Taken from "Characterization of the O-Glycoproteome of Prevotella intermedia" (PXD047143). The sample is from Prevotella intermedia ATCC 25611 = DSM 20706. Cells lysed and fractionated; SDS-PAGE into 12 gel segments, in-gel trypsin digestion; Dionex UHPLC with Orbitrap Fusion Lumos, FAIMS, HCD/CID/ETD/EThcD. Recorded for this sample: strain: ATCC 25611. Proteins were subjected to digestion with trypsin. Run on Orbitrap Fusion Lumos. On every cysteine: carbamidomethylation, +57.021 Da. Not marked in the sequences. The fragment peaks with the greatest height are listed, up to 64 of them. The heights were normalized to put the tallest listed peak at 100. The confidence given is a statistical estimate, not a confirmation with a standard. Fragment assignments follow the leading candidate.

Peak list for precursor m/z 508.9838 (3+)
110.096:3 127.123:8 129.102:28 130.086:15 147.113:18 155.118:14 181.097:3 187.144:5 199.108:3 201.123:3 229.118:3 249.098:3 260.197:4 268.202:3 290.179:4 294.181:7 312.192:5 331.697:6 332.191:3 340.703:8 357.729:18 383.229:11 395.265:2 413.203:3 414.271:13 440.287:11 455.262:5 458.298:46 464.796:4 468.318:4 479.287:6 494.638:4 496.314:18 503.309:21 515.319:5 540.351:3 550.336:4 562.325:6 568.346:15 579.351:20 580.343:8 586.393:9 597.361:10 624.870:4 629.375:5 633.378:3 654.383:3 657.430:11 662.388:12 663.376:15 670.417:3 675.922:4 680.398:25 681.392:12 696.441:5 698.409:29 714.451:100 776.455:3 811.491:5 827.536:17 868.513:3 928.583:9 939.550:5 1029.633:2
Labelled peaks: 127.123 -> a1, 129.102 -> y1-H2O, 130.086 -> y1-NH3, 147.113 -> y1, 155.118 -> b1, 181.097 -> int(PT-H2O), 199.108 -> int(PT), 201.123 -> int(ID-CO), 229.118 -> int(ID), 260.197 -> y2, 268.202 -> b2, 290.179 -> b5-H2O 2+, 294.181 -> int(PTI-H2O), 312.192 -> int(PTI), 340.703 -> b6-H2O 2+, 357.729 -> y7 2+, 383.229 -> b3, 414.271 -> y8 2+, 440.287 -> y4-H2O, 458.298 -> y4, 464.796 -> y9 2+, 468.318 -> a4, 479.287 -> b4-NH3, 496.314 -> b4, 503.309 -> precursor-NH3 3+, 515.319 -> y10 2+, 579.351 -> b5-H2O, 586.393 -> y5, 597.361 -> b5, 624.870 -> b12-NH3 2+, 629.375 -> y12 2+, 633.378 -> b12 2+, 657.430 -> y6, 670.417 -> a6, 680.398 -> b6-H2O, 696.441 -> y7-H2O, 698.409 -> b6, 714.451 -> y7, 811.491 -> b7, 827.536 -> y8, 868.513 -> b8, 928.583 -> y9, 939.550 -> b9, 1029.633 -> y10
Peptide call: [+26.0157]-KIDITTIGAKPTIK
Confidence in the match: probable, 90%
Other possibilities: none found
Modified residues: an acetaldehyde adduct on the N-terminus; Theoretical neutral mass: 1523.9287 Da; Precursor error: +0.6 ppm; Share of listed intensity explained: 82%; Bond coverage: 12 of 13; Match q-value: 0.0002; Observed mass: 1523.930 Da; Residues the ladder does not order: P11-T12